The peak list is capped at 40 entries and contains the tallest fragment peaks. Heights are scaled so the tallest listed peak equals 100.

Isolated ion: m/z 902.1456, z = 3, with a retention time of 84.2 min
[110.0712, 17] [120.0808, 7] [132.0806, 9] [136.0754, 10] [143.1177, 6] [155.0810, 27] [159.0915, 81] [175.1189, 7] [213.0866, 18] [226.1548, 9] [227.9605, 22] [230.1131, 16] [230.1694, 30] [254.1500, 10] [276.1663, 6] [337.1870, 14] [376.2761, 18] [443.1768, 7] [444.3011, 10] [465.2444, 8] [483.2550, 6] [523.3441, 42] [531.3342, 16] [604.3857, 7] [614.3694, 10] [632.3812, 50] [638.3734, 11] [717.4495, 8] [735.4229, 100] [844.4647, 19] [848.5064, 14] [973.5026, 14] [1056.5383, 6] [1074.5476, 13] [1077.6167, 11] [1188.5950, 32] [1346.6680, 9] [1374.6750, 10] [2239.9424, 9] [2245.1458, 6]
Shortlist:
  [+229.1629]-TLSTPDETNWPGVTQLPDFK[+229.1629] (prob. 99%)
Molecular formula: C117[13C]8H192N26[15N]2O38 | Mass error: -0.4 ppm | Intensity explained: 81% | Stretches of unproven order: T1-L2, P5-D6, P11-V13, T14-Q15
Ions assigned: 735.4229 y4 | 159.0915 imm W | 632.3812 b4 | 523.3441 y2 | 1188.5950 b9 | 230.1694 whole tag | 155.0810 internal PG | 844.4647 b6 | 213.0866 internal PD | 376.2761 y1 | 531.3342 b3 | 230.1131 internal TQ | 973.5026 b7 | 848.5064 y5 | 1074.5476 b8 | 1077.6167 y7 | 638.3734 y3 | 1374.6750 b10 | 614.3694 b4-H2O | 254.1500 internal PGV | 444.3011 b2 | 120.0808 imm F | 443.1768 internal TPDE | 604.3857 a4 | 1056.5383 b8-H2O | 483.2550 internal PGVTQ

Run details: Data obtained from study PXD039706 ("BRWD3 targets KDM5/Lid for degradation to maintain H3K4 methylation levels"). The sample originates from Drosophila melanogaster. Experimental condition: material: embryos; time: 18-24 h after egg laying; extract: anti-HA immunoprecipitation; mixed conditions: BRWD3-HA IP and Oregon-R control IP, 3 replicates each. The proteins underwent trypsin digestion. Run on Orbitrap Fusion, fragmented with HCD.